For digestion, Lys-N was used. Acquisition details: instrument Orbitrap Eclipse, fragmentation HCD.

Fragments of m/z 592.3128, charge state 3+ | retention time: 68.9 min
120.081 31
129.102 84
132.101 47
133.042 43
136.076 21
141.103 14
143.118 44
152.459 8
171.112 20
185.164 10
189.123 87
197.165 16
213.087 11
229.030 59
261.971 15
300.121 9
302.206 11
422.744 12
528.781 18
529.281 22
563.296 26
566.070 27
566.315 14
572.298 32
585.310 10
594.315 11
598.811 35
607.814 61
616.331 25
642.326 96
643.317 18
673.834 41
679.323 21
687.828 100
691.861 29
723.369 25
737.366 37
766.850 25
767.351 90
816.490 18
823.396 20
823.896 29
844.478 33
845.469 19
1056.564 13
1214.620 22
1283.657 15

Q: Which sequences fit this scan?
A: KGRVFANAPDSAC(cam)VIGL (0.99)

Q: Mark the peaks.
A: 687.828 b13(2+), 189.123 y2, 607.814 b12(2+), 132.101 y1, 133.042 immonium C(cam), 737.366 b14(2+), 598.811 b12-H2O(2+), 844.478 b8, 572.298 b11(2+), 120.081 immonium F, 563.296 b11-H2O(2+), 529.281 b10(2+) isotope, 1214.620 b12, 679.323 b13-NH3(2+), 171.112 y2-H2O, 528.781 b10(2+), 1056.564 b10, 422.744 b8(2+), 302.206 y3, 300.121 internal PDS

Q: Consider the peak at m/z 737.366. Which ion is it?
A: At m/z 737.366: b14(2+), corresponding to the first 14 residues (KGRVFANAPDSACV), charge 2+.

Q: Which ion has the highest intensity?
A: m/z 687.828 is labelled b13(2+), which refers to the first 13 residues (KGRVFANAPDSAC), charge 2+.

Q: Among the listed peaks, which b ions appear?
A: b8, b10, b11, b12, b13 and b14.